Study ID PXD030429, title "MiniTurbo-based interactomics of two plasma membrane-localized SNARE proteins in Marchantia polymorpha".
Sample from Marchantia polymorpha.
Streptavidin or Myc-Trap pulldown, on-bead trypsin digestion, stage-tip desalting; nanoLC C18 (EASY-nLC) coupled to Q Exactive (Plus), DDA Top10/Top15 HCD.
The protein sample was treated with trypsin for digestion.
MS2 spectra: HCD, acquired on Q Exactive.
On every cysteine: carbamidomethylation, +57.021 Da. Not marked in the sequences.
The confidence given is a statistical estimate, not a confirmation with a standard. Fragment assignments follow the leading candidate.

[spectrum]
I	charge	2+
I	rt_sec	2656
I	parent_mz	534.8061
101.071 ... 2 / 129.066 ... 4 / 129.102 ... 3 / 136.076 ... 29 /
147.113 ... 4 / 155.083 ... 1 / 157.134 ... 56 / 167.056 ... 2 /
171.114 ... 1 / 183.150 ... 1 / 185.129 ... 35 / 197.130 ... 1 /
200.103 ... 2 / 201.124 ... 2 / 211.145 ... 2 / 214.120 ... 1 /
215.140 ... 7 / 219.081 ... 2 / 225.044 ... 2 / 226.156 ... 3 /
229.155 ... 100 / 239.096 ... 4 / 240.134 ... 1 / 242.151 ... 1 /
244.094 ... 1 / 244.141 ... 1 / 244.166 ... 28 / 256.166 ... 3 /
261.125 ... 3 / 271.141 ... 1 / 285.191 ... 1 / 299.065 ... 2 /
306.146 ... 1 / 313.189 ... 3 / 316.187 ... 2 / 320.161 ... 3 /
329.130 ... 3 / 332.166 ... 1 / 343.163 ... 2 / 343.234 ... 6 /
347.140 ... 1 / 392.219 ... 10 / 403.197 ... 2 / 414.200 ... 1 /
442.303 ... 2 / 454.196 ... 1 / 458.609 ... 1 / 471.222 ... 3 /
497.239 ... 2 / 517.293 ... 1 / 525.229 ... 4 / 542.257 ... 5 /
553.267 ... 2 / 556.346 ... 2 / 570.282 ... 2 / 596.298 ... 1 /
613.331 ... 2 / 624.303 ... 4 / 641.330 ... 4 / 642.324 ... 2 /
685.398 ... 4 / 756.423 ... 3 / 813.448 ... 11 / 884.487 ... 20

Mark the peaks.
y1 +K = 147.113 | y2 +P = 244.166 | y3 +V = 343.234 | y4 +V = 442.303 | y5 +N = 556.346 | y7 +AE = 756.423 | y8 +G = 813.448 | y9 +A = 884.487 | b2 +AL = 185.129 | b3 +A = 256.166 | b4 +G = 313.189 | y1-H2O = 129.102 | y2-H2O = 226.156 | a2 = 157.134 | a4 = 285.191 | int AG-CO = 101.071 | int AG = 129.066 | int VP = 197.130 | int AGA = 200.103 | int NV = 214.120 | int LAG = 242.151 | int EN = 244.094 | int ENV = 343.163 | int AENV = 414.200

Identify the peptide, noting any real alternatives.
ALAGAENVVPK (prob. 99%)

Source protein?
Uncoupling protein (AXG93_154s1840, A0A176VIK5), residues 184 to 194; number of other genes with the same peptide: 1.

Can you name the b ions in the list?
b2, b3 and b4.

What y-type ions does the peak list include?
y1, y2, y3, y4, y5, y7, y8 and y9.

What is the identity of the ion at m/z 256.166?
The identity of the m/z 256.166 peak is b3: the first 3 residues (ALA), charge 1+.